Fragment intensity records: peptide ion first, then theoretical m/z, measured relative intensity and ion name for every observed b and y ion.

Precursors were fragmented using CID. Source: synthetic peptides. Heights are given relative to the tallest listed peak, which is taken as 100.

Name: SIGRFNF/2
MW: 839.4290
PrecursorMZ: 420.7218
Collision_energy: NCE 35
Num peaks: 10
166.086 41 y1
201.123 24 b2
280.129 2 y2
292.153 2 y4^2
338.182 23 b6^2
377.206 3 y6^2
414.246 4 b4
561.314 3 b5
640.320 100 y5
675.357 40 b6

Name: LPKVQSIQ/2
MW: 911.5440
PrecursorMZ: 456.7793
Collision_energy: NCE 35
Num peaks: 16
147.076 37 y1
211.144 7 b2
260.160 7 y2
327.203 3 b6^2
339.239 5 b3
347.193 10 y3
383.745 7 b7^2
400.237 69 y7^2
438.307 17 b4
475.251 4 y4
566.366 23 b5
574.320 5 y5
653.398 11 b6
702.414 22 y6
766.482 100 b7
799.467 20 y7

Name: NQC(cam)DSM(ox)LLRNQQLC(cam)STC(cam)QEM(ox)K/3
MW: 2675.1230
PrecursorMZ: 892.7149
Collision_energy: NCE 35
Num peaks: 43
356.144 2 y5^2
403.139 5 b3
423.191 3 y3
518.166 4 b4
530.199 6 y8^2
551.249 5 y4
567.755 3 b9^2
586.741 3 y9^2
605.198 2 b5
624.777 2 b10^2
650.770 4 y10^2
688.806 12 b11^2
711.280 17 y5
714.799 6 y11^2
752.835 37 b12^2
771.821 6 y12^2
809.377 37 b13^2
812.328 18 y6
849.871 63 y13^2
865.318 21 b7
899.360 15 y7
906.414 10 y14^2
932.909 5 b15^2
962.956 7 y15^2
978.402 9 b8
983.432 6 b16^2
1036.473 12 y16^2
1059.390 48 y8
1063.448 3 b17^2
1079.989 18 y17^2
1127.477 5 b18^2
1134.503 13 b9
1137.503 25 y18^2
1172.474 38 y9
1191.998 12 b19^2
1217.518 100 y19^2
1248.546 7 b10
1265.516 13 b20^2
1300.533 9 y10
1376.604 4 b11
1428.592 2 y11
1542.635 4 y12
1617.747 2 b13

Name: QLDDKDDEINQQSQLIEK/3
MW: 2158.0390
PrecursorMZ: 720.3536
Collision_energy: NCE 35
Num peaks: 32
242.150 2 b2
276.155 46 y2
357.177 5 b3
389.239 46 y3
472.204 5 b4
480.201 2 b8^2
487.269 20 y8^2
502.324 49 y4
536.743 10 b9^2
544.291 56 y9^2
593.765 12 b10^2
600.299 12 b5
630.382 32 y5
657.794 32 b11^2
665.354 15 y11^2
717.414 5 y6
765.339 5 b13^2
829.369 17 b14^2
830.353 7 b7
844.429 24 y14^2
845.473 100 y7
885.911 15 b15^2
901.942 10 y15^2
942.453 88 b16^2
959.395 76 b8
973.531 34 y8
1006.974 29 b17^2
1015.997 7 y17^2
1072.479 27 b9
1087.574 41 y9
1186.522 5 b10
1200.658 5 y10

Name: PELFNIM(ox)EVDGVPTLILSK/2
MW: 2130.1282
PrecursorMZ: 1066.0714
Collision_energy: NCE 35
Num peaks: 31
340.187 4 b3
347.229 6 y3
460.313 8 y4
487.255 4 b4
573.397 4 y5
601.298 6 b5
674.445 2 y6
714.382 18 b6
771.497 100 y7
861.417 6 b7
870.566 6 y8
896.482 2 y16^2
927.587 41 y9
953.024 3 y17^2
990.460 12 b8
1042.614 41 y10
1089.529 12 b9
1141.683 20 y11
1204.555 28 b10
1261.577 5 b11
1270.725 20 y12
1360.645 54 b12
1417.761 47 y13
1530.845 12 y14
1558.746 2 b14
1644.888 13 y15
1671.830 4 b15
1784.914 9 b16
1791.956 5 y16
1897.998 3 b17
1985.030 1 b18

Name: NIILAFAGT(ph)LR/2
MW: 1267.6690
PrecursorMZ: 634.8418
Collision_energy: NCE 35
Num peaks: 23
228.134 26 b2
288.203 18 y2
299.141 2 y5^2
341.218 47 b3
408.194 12 y7^2
454.302 29 b4
464.736 3 y8^2
469.217 100 y3
521.278 23 y9^2
525.340 48 b5
526.238 88 y4
577.820 38 y10^2
597.276 58 y5
672.408 24 b6
743.445 45 b7
744.344 82 y6
800.466 27 b8
815.381 53 y7
928.465 59 y8
981.481 4 b9
1041.549 46 y9
1094.565 36 b10
1154.633 1 y10

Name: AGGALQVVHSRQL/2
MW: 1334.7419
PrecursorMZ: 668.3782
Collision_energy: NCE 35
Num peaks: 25
257.124 2 b4
260.160 3 y2
370.208 5 b5
416.262 11 y3
417.235 4 b9^2
419.748 4 y7^2
460.751 3 b10^2
498.267 21 b6
503.294 57 y4
538.802 23 b11^2
540.320 15 y9^2
575.838 6 y10^2
597.336 37 b7
602.831 71 b12^2
604.349 40 y11^2
632.860 9 y12^2
640.353 100 y5
696.404 16 b8
739.421 90 y6
833.463 37 b9
838.489 57 y7
920.495 10 b10
966.548 2 y8
1076.596 12 b11
1079.632 4 y9

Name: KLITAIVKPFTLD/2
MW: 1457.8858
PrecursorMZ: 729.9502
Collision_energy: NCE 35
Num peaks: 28
242.186 4 b2
247.129 1 y2
348.177 2 y3
355.270 16 b3
456.318 13 b4
482.831 2 b9^2
495.245 2 y4
502.295 2 y9^2
527.355 35 b5
556.366 5 b10^2
592.298 48 y5
606.889 22 b11^2
609.361 2 y11^2
640.439 60 b6
663.431 100 b12^2
665.903 3 y12^2
720.393 49 y6
739.508 50 b7
819.461 54 y7
867.603 27 b8
932.545 50 y8
964.655 2 b9
1003.582 35 y9
1104.630 47 y10
1111.724 11 b10
1212.771 7 b11
1217.714 33 y11
1330.798 17 y12